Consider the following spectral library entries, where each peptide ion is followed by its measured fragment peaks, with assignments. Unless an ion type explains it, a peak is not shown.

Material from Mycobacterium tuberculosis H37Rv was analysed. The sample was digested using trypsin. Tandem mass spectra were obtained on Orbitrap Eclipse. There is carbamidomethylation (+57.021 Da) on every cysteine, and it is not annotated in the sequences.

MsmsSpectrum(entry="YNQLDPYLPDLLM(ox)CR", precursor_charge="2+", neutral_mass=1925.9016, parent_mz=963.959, moz=[136.076, 261.089, 278.115, 356.194, 357.178, 389.148, 406.174, 471.221, 519.260, 634.283, 644.357, 708.356, 856.436, 920.435, 969.517, 1033.510, 1229.637, 1293.636, 1344.670, 1408.669, 1409.665], rel_int=[32, 8, 28, 10, 16, 11, 30, 9, 8, 10, 23, 16, 49, 54, 14, 9, 100, 53, 14, 9, 11], annotation=["immonium Y", "b2-NH3", "b2", "int NQL", "int QLD", "b3-NH3", "b3", "int NQLD", "b4", "b5", "y5-CH4SO", "y5", "y7-CH4SO", "y7", "y8-CH4SO", "y8", "y10-CH4SO", "y10", "y11-CH4SO", "y11", "y11 isotope"])
Probability correct: 99%